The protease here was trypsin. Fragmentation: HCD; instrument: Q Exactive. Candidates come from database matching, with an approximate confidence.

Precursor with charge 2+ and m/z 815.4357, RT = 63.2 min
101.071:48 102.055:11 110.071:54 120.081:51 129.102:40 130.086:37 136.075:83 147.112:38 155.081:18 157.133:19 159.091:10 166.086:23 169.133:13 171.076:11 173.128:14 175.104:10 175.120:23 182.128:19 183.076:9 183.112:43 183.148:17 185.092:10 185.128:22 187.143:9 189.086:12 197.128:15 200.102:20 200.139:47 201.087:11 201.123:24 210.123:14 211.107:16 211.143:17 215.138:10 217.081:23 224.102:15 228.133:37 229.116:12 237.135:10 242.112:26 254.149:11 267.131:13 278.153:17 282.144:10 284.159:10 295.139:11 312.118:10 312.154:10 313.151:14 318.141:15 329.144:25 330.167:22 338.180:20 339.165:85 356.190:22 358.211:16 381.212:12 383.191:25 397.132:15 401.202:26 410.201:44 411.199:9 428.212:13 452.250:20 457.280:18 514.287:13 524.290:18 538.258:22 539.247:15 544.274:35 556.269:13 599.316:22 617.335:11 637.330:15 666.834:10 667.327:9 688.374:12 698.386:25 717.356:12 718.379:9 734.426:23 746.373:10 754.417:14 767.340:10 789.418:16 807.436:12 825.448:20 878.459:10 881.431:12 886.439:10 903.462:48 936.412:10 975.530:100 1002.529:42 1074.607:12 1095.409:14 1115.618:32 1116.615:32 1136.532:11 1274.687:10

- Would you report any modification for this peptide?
  No, none to report.

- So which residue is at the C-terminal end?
  K, that is, lysine.

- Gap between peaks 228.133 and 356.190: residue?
  The separation is 128.057, consistent with glutamine (Q) at residue mass 128.059.

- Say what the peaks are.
  y_1	147.11
y_2	278.15
y_4	524.29
y_6	734.43
y_9	975.53
y_10	1074.61
y_12	1274.69
b_2	228.13
b_3	356.19
b_5	556.27
y_1-H2O	129.10
y_1-NH3	130.09
b_2-H2O	210.12
b_2-NH3	211.11
b_3-H2O	338.18
b_3-NH3	339.17
b_4-NH3	410.20
b_5-H2O	538.26
b_5-NH3	539.25
b_6-H2O	637.33
a_1	101.07
a_2	200.14
int PGS-H2O	224.10
int PGS	242.11
int VPG	254.15
int QAE	329.14
int PIF	358.21
int EVPG	383.19
int VQAE	428.21
int PGSPI	452.25
int PIFV	457.28
int PGSPIF	599.32
Imm-E	102.06
Imm-F	120.08

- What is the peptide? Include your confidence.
  QVQAEVPGSPIFVMK (confidence 0.99)